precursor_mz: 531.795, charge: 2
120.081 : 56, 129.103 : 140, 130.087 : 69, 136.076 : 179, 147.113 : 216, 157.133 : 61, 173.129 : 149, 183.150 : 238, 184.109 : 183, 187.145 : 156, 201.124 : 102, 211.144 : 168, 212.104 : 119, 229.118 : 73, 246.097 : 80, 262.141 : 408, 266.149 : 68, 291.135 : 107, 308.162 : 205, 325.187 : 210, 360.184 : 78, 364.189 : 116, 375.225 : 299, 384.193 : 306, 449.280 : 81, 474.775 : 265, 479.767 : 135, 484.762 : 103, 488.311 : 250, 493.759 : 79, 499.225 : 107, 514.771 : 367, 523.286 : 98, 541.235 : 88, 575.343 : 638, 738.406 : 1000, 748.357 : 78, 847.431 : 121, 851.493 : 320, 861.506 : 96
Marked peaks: y1 (147.113); y2 (262.141); y3 (375.225); y4 (488.311); y5 (575.343); y6 (738.406); y7 (851.493); y8 2+ (474.775); b2 (212.104); b3 (325.187); y1-H2O (129.103); y1-NH3 (130.087); b3-NH3 (308.162); a2 (184.109); precursor-NH3 2+ (523.286); internal SL-CO (173.129); internal PI-CO (183.150); internal SL (201.124); internal PI (211.144); internal ID (229.118); internal IYS (364.189); imm. Y (136.076)
Hits:
  NPIYSLIDK (99%)
Mods: none | Elemental formula: C49H79N11O15 | Calculated mass: 1061.5757 Da | Matched intensity: 72% | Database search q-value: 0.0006 | Taxon: Homo sapiens

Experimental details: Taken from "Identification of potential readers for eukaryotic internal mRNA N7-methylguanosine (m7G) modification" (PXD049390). Sample species: Homo sapiens. Digestion enzyme: trypsin. Instrument = Orbitrap Fusion Lumos.